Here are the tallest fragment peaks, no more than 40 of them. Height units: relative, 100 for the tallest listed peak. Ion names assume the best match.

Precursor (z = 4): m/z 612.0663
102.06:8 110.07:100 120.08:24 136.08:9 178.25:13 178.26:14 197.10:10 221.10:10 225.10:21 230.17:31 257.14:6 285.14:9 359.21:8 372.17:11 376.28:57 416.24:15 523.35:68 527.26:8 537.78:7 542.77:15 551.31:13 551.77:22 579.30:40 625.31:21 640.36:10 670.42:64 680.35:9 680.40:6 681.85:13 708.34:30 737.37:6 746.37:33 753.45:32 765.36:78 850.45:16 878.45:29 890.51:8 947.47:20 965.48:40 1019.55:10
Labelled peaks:
| m/z | ion |
|---|---|
| 376.28 | y1 +K[+229.1629] |
| 523.35 | y2 +F |
| 670.42 | y3 +F |
| 359.21 | b1 +[+229.1629]-E |
| 416.24 | b2 +G |
| 579.30 | b3 +Y |
| 708.34 | b4 +E |
| 765.36 | b5 +G |
| 878.45 | b6 +I |
| 965.48 | b7 +S |
| 551.77 | b8++ +H |
| 625.31 | b9++ +F |
| 681.85 | b10++ +I |
| 746.37 | b11++ +E |
| 753.45 | y4-CH4SO |
| 890.51 | y5-CH4SO |
| 1019.55 | y6-CH4SO |
| 947.47 | b7-H2O |
| 542.77 | b8-H2O++ |
| 737.37 | b11-H2O++ |
| 551.31 | a3 |
| 680.35 | a4 |
| 850.45 | a6 |
| 197.10 | int(SH-CO) |
| 225.10 | int(SH) |
| 257.14 | int(HF-CO) |
| 285.14 | int(HF) |
| 372.17 | int(SHF) |
| 527.26 | int(HFIE) |
| 102.06 | immonium E |
| 110.07 | immonium H |
| 120.08 | immonium F |
| 136.08 | immonium Y |
| 230.17 | tag ion |
Top hit: [+229.1629]-EGYEGISHFIEHM[+15.9949]FFK[+229.1629] - confident, 99%
Calculated monoisotopic mass: 2444.2240 Da
Bond coverage: 14 of 15
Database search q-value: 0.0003
Protein's organism: Desulfitobacterium hafniense
Residues the ladder does not order: H12-M13

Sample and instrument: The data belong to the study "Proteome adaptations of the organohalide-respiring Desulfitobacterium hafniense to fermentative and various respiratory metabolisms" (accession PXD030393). The sample analysed here came from Desulfitobacterium hafniense DCB-2. The sample: strain: DCB-2; material: cells; extract: OFF-Gel peptide fraction; fraction: 05. Cleavage enzyme: trypsin. Spectra were acquired by HCD fragmentation; the instrument was Orbitrap Fusion Lumos.